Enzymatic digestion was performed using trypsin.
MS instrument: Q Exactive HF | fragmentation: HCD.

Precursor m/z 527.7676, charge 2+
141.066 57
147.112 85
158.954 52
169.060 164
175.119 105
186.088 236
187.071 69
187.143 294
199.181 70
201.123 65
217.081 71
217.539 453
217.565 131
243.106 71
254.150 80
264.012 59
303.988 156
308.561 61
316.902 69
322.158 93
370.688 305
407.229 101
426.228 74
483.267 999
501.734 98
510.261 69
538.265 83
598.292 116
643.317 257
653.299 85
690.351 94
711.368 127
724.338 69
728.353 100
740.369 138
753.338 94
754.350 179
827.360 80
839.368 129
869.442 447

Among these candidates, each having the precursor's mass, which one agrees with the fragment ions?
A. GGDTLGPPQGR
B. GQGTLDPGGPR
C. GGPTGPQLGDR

B: GQGTLDPGGPR.

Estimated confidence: 99%
Assigned peaks:
169.060,b2-NH3
175.119,y1
186.088,b2
243.106,b3
426.228,y9-H2O++
483.267,y5
598.292,y6
711.368,y7
869.442,y9